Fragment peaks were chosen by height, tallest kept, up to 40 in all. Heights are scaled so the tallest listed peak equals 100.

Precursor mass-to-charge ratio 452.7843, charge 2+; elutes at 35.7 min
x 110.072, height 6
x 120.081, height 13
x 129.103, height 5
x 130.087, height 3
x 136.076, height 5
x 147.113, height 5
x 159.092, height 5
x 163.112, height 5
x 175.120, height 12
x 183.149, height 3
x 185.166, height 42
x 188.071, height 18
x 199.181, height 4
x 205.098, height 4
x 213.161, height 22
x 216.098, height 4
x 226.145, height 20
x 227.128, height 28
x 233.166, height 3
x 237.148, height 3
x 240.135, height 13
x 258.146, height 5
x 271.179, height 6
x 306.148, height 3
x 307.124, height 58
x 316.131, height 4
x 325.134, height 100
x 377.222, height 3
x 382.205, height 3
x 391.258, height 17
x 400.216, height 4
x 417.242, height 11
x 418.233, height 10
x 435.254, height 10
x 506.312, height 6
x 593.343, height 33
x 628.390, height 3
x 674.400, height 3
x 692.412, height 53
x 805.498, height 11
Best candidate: VLVSAFIR
Reliability: 99%
Mass error: -0.2 ppm
Explained intensity: 39%
Cleavages seen: 5 of 7
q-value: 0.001
Source protein: N-terminal kinase-like protein (yata, Q9VAH7)
Position in protein: 467-474
Organism: Drosophila melanogaster
Order taken from the database: A5-I7
Fragment ions: 120.081 = immonium F, 175.120 = y1, 185.166 = a2, 213.161 = b2, 240.135 = internal VSA-H2O, 258.146 = internal VSA, 271.179 = y2-NH3, 306.148 = internal SAF, 506.312 = y4, 593.343 = y5, 674.400 = y6-H2O, 692.412 = y6, 805.498 = y7

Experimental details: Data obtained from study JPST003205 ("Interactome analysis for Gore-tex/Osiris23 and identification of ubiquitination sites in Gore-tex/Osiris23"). Sample: Drosophila melanogaster. Experimental condition: strain: Schneider 2 (S2) cells; material: cultured cells; medium: Sf-900II serum-free medium. Protease: trypsin.